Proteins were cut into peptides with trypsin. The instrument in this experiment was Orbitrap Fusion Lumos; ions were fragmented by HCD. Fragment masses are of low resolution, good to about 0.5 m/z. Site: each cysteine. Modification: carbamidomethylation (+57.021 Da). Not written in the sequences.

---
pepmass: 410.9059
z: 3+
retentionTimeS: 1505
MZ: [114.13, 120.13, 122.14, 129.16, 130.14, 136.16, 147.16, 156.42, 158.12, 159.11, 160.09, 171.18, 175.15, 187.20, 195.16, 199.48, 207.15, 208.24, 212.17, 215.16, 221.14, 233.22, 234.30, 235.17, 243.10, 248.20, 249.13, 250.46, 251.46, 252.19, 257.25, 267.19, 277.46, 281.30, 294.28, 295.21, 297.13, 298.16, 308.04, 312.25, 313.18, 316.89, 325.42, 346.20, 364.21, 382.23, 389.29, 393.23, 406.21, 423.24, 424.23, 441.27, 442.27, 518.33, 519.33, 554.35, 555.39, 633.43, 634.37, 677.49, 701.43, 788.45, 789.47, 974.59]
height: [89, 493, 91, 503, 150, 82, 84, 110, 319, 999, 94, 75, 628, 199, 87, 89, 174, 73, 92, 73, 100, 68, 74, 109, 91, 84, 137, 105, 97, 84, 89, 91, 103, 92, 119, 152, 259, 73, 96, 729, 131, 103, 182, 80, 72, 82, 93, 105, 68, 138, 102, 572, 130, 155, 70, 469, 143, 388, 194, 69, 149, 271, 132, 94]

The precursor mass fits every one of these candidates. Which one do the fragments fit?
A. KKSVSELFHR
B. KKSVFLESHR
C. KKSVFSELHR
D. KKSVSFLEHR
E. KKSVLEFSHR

D, KKSVSFLEHR. Matches among the b and y ions: 8 for A, 8 for B, 11 for C, 13 for D and 7 for E.

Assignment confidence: secure
Explained peaks:
175.15 → y1
312.25 → y2
441.27 → y3
554.35 → y4
701.43 → y5
788.45 → y6
974.59 → y8
257.25 → b2
129.16 → b2^2
677.49 → b6
158.12 → y1-NH3
295.21 → y2-NH3
423.24 → y3-H2O
120.13 → Imm-F
442.27 → y3+i
555.39 → y4+i
789.47 → y6+i